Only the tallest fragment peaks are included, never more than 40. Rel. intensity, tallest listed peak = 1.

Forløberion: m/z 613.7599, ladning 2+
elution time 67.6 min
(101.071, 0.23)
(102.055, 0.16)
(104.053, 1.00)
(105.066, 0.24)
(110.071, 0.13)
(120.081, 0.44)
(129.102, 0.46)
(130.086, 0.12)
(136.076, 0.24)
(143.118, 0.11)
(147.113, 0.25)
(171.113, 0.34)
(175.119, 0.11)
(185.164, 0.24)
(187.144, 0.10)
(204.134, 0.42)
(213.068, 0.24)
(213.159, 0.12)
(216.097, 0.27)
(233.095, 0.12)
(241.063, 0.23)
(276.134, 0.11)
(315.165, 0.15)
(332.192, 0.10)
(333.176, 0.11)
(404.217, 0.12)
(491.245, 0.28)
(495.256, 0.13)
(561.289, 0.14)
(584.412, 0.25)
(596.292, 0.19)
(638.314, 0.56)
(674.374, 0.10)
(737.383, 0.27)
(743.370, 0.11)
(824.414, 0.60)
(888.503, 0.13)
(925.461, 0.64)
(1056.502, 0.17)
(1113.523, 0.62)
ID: C(pyrocam)PENFTYQGK
P(correct): 75%
Competing matches: nothing close
Neutral mass: 1225.505 Da
Fragment assignments:
129.102	y1-H2O
120.081	Imm-F
204.134	y2
147.113	y1
213.068	a2
136.076	Imm-Y
241.063	b2
101.071	Imm-Q
102.055	Imm-E
315.165	y3-NH3
495.256	y4
130.086	y1-NH3
743.370	y6
332.192	y3

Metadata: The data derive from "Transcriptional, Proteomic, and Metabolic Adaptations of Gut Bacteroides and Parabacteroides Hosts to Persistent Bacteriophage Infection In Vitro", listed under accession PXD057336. Peptides were generated by digestion with trypsin. Fragmentation was carried out by HCD, with Orbitrap Exploris 480 as the instrument.